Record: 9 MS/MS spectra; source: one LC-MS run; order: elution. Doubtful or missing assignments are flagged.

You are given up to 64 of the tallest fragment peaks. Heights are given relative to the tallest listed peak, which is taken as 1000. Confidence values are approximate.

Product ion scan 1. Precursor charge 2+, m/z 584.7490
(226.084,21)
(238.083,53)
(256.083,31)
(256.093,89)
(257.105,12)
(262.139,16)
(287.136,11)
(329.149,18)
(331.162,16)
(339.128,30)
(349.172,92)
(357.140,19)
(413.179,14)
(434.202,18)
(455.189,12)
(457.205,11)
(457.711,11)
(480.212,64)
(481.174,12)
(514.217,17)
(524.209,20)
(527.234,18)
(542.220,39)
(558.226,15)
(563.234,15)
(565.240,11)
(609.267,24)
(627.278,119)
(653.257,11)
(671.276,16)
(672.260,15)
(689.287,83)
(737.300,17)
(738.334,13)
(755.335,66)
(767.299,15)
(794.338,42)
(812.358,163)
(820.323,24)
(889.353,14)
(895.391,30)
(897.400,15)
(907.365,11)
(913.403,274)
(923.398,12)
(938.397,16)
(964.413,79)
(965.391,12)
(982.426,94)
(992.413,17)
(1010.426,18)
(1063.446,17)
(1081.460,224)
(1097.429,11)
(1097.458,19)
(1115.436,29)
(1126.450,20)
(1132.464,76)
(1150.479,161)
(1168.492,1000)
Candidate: DAS[-18.0106]TGQFMSDK 0.90
Peak identities:
b(3)-18 238.083
b(3) 256.093
y(2) 262.139
TGQ internal 287.136
y(3)-18 331.162
b(4)-18 339.128
y(3) 349.172
b(4) 357.140
TGQF internal 434.202
y(8)^2+ 457.205
y(8)^2+ iso1 457.711
y(4) 480.212
FMSD internal 481.174
b(6)-18 524.209
y(10)^2+ 527.234
b(6) 542.220
y(5)-18 609.267
y(5) 627.278
b(7)-18 671.276
b(7)-17 672.260
b(7) 689.287
y(6) 755.335
y(7)-18 794.338
y(7) 812.358
b(8) 820.323
b(9)-18 889.353
y(8)-18 895.391
b(9) 907.365
y(8) 913.403
y(9)-18 964.413
y(9)-17 965.391
y(9) 982.426
parent 1168.492

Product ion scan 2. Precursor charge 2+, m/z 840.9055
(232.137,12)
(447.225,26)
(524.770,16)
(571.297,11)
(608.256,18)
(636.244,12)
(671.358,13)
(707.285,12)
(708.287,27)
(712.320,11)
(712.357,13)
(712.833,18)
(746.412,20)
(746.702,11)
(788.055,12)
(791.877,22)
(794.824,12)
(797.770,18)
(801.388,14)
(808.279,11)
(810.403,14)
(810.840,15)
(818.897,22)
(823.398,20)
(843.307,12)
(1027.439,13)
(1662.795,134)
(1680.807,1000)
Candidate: EKPQEAEVISVGTGGR and an aluminium ion in place of three protons (+23.958 Da), position not fixed by the fragments 0.40
Peak identities:
y(2) 232.137
y(5) 447.225
a(5) 608.256
b(5) 636.244
b(6) 707.285
y(8) 746.412

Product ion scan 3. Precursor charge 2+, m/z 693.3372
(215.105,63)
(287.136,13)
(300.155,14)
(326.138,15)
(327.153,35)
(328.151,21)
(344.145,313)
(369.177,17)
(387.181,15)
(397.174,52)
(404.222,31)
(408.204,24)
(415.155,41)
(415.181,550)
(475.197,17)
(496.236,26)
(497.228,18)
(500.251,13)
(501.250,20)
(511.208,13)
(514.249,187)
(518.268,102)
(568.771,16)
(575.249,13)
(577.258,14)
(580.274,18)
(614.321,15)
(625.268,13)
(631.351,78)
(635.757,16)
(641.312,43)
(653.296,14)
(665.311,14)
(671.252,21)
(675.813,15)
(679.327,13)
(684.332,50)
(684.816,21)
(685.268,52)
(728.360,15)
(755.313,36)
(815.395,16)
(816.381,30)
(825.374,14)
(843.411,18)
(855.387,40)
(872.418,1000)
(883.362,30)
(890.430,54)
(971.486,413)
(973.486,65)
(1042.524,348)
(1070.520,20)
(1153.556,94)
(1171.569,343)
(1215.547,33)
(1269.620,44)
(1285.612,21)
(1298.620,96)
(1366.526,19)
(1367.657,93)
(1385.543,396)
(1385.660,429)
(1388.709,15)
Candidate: DVEAVGSD[-18.0106]INSAAR 0.70; else DVEAVGS[-18.0106]DINSAAR 0.20
The peaks do not settle the modification site.
Peak identities (best match):
b(2) 215.105
VEA internal 300.155
b(3)-18 326.138
b(3) 344.145
b(4)-18 397.174
y(4) 404.222
y(8)^2+ 408.204
b(4) 415.181
b(5)-18 496.236
y(5)-18 500.251
b(5) 514.249
y(5) 518.268
y(6)-17 614.321
y(6) 631.351
parent-18^2+ 684.332
parent-17^2+ 684.816
y(7) 728.360
b(8) 755.313
y(8) 815.395
y(9)-17 855.387
y(9) 872.418
y(10) 971.486
y(11) 1042.524
y(12)-18 1153.556
y(12) 1171.569
parent 1385.660

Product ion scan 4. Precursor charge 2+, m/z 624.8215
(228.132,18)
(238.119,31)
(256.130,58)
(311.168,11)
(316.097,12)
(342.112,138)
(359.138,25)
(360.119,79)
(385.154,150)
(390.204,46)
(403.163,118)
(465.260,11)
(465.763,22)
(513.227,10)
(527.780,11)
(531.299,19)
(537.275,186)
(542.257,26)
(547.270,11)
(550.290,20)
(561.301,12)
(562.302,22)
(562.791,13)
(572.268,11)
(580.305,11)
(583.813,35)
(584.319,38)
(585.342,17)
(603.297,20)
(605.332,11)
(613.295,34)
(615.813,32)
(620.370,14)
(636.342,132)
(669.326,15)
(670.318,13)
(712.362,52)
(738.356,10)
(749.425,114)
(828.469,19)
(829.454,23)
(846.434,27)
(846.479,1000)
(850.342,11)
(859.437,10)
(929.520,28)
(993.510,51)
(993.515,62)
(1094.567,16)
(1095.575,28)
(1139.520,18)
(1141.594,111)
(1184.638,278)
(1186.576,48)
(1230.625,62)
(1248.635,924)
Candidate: AT[-18.0106]TM[+15.9949]PLVFQSR 0.75; else ATT[-18.0106]M[+15.9949]PLVFQSR 0.10
The peaks do not settle the modification site.
Peak identities (best match):
a(3) 228.132
b(3)-18 238.119
b(3) 256.130
b(4)-18 385.154
y(3) 390.204
b(4) 403.163
y(4) 537.275
y(10)-18^2+ 580.305
b(6) 613.295
parent-18^2+ 615.813
y(5) 636.342
b(7) 712.362
y(6) 749.425
y(7)-18 828.469
y(7)-17 829.454
y(7) 846.479
b(8) 859.437
y(8)-64 929.520
y(8) 993.515
y(9) 1094.567
parent 1248.635

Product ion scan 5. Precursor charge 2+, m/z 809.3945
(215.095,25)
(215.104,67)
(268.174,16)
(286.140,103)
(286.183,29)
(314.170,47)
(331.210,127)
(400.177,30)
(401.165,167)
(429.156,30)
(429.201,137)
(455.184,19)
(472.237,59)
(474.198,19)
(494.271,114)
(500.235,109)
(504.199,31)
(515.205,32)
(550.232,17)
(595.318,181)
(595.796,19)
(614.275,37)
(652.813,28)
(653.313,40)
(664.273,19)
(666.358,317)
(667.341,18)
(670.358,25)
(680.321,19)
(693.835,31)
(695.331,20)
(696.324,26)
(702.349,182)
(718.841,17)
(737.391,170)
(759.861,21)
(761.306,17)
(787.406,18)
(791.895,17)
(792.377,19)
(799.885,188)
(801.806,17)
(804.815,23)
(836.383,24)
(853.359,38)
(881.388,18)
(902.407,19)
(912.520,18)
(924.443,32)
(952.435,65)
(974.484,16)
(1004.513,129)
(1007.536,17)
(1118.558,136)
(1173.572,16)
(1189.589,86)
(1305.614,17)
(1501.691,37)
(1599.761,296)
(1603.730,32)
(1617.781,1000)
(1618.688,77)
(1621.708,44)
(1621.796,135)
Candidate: VDVDANN[-17.0265]GLAATYGVR 0.70
Peak identities:
b(2) 215.104
VDA internal 286.140
b(3) 314.170
y(3) 331.210
DVDA internal 401.165
b(4) 429.201
a(5) 472.237
y(4) 494.271
b(5) 500.235
y(5) 595.318
b(6) 614.275
y(13)^2+ 652.813
y(13)^2+ iso1 653.313
y(6) 666.358
y(14)-17^2+ 693.835
y(14)^2+ 702.349
y(7) 737.391
y(15)^2+ 759.861
b(9) 881.388
a(10) 924.443
b(10) 952.435
y(10) 1004.513
y(11) 1118.558
y(12) 1189.589
y(15)-17 1501.691
parent 1617.781

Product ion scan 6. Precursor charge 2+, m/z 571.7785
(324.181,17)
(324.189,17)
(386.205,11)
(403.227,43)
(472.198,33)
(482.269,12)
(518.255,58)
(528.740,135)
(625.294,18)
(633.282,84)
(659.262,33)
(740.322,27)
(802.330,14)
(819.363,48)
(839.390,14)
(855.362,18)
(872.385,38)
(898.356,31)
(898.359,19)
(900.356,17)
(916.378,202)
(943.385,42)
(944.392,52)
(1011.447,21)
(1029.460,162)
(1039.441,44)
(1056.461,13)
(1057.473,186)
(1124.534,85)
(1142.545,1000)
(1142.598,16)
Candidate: LIN[-17.0265]WDDVER 0.75
Peak identities:
b(3) 324.189
y(3)-17 386.205
y(3) 403.227
y(4) 518.255
b(5) 625.294
y(5) 633.282
b(6) 740.322
y(6)-17 802.330
y(6) 819.363
b(7) 839.390
y(7)-18 898.359
y(7) 916.378
y(8)-18 1011.447
y(8) 1029.460
parent 1142.545

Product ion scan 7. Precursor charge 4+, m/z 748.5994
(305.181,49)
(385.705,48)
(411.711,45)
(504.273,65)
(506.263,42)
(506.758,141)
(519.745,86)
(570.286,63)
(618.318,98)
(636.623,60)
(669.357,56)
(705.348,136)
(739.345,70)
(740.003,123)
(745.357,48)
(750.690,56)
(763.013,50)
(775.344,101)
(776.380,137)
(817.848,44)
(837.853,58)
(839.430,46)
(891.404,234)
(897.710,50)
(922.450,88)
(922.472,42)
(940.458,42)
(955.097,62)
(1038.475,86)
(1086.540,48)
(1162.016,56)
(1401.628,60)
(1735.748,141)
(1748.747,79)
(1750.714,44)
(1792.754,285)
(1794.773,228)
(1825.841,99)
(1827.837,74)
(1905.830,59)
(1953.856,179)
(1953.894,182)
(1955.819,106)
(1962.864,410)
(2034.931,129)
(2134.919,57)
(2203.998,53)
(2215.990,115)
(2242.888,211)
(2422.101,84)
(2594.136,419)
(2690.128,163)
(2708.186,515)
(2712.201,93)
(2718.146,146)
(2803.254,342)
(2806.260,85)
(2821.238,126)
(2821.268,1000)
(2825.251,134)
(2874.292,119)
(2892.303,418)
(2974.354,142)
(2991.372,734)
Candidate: VALNGDVTSTAGIGTVTTEQFDASNAQTGK with a calcium ion in place of two protons (+37.947 Da); the site is not settled 0.90
Peak identities:
y(3) 305.181
y(5) 504.273
y(10)^2+ 519.745
b(6) 570.286
y(6) 618.318
b(7) 669.357
y(7) 705.348
y(8) 776.380
y(15)^2+ 817.848
b(9)-18 839.430
y(9) 891.404
b(10)-18 940.458
y(10) 1038.475
b(12) 1086.540
y(23)^2+ 1162.016
y(16) 1735.748
y(17) 1792.754
b(19) 1825.841
y(18) 1905.830
b(20) 1953.894
y(19) 1962.864
b(22) 2215.990
y(24) 2422.101
y(26) 2594.136
y(27) 2708.186
y(28)-18 2803.254
y(28) 2821.268
y(29)-18 2874.292
y(29) 2892.303
parent 2991.372

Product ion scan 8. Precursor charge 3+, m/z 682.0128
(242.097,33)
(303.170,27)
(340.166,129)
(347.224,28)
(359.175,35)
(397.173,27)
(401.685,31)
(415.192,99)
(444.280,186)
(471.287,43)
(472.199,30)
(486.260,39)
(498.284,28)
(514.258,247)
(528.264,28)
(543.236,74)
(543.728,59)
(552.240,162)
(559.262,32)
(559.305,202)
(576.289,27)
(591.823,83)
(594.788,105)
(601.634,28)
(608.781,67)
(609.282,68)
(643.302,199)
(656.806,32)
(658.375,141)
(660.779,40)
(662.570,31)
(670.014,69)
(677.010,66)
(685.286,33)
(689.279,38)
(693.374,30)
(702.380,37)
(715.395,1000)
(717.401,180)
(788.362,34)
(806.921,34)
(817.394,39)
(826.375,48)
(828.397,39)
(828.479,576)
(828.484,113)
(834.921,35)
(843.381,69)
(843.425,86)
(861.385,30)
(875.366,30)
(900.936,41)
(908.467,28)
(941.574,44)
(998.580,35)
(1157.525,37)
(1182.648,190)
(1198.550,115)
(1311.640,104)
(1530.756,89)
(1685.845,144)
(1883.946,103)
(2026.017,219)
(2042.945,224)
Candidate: AASQGVEGSGW[+15.9949]GILGVDPISK 0.75
Peak identities:
b(4)-18 340.166
y(3) 347.224
b(5) 415.192
y(4) 444.280
y(9)^2+ 471.287
b(6) 514.258
y(5) 559.305
y(11)-18^2+ 591.823
b(7) 643.302
y(6) 658.375
y(7) 715.395
y(16)-17^2+ 806.921
b(10)-18 826.375
y(8) 828.484
y(17)-18^2+ 834.921
y(9) 941.574
y(10) 998.580
y(11)-18 1182.648
b(13)-18 1198.550
b(14)-18 1311.640
y(15) 1530.756
y(19)-18 1883.946

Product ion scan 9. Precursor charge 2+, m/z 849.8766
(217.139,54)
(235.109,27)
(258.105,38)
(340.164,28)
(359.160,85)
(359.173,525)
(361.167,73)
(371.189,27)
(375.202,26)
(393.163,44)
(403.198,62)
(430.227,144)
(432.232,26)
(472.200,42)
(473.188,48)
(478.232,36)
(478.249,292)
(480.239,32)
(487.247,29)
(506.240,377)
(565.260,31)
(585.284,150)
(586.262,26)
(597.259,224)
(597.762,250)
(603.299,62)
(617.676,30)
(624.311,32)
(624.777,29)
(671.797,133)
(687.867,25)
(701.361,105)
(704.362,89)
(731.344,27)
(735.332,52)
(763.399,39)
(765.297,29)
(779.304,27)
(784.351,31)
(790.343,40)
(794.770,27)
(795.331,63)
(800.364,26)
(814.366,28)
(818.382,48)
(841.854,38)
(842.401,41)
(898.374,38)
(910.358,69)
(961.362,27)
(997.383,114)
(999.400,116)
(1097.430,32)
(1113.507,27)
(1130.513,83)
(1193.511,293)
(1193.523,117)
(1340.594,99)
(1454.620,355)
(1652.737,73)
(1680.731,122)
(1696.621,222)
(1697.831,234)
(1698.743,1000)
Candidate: MINFPVSDW[+31.9898]M[+15.9949]PDAK 0.90
Peak identities:
a(2) 217.139
b(3) 359.173
INF internal 375.202
y(4) 430.227
a(4) 478.249
b(4) 506.240
y(10)-64^2+ 565.260
b(5)-18 585.284
b(5)-17 586.262
y(10)^2+ 597.259
y(10)^2+ iso1 597.762
b(5) 603.299
y(13)^2+ 784.351
y(6) 795.331
y(7) 910.358
y(8) 997.383
y(10) 1193.511
y(12) 1454.620
parent 1698.743

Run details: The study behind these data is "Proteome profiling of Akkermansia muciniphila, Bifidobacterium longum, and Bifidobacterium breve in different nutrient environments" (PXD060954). Species sampled: Akkermansia muciniphila ATCC BAA-835. Recorded for this sample: strain: ATCC BAA-835; treatment: monoculture; medium: BHI base medium; material: cell pellet; time: 24 h. The proteins had been digested by trypsin. The instrument used was timsTOF Pro.